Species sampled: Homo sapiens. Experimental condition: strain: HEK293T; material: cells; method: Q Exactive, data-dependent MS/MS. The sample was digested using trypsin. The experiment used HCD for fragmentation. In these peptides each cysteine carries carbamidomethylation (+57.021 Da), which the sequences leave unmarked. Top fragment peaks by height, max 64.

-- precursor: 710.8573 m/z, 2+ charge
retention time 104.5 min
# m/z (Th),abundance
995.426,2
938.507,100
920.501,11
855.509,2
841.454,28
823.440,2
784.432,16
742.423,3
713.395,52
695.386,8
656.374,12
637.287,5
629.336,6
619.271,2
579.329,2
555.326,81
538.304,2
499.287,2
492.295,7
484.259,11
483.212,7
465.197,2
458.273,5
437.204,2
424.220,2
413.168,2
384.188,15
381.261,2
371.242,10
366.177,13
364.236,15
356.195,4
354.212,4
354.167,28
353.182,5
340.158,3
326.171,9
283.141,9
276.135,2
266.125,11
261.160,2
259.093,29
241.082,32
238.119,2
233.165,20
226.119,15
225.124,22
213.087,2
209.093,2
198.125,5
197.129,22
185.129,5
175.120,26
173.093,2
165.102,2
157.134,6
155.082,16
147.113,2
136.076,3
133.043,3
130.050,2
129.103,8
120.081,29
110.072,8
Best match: (-17.03)-QLEEPGAGTPSPVR - 99%
PTMs: cyclisation to pyroglutamate on the N-terminus; Molecular formula: C61H97N17O22; Calculated mass: 1419.6994 Da; Error: +0.4 ppm; Residues the ladder does not order: Q1-L2, P12-V13
Explained peaks: internal PG at 155.082, y(1) at 175.120, a(2) at 197.129, b(2) at 225.124, internal PGA at 226.119, internal EE-H2O at 241.082, internal EE at 259.093, internal PGAG at 283.141, a(3) at 326.171, b(3) at 354.167, y(3)-NH3 at 354.212, y(3) at 371.242, internal PGAGT at 384.188, internal EEPG at 413.168, y(4) at 458.273, b(4)-H2O at 465.197, b(4) at 483.212, y(5)-NH3 at 538.304, y(5) at 555.326, b(6)-H2O at 619.271, b(6) at 637.287, y(6) at 656.374, y(7)-H2O at 695.386, y(7) at 713.395, y(8) at 784.432, y(9)-H2O at 823.440, y(9) at 841.454, y(10)-H2O at 920.501, y(10) at 938.507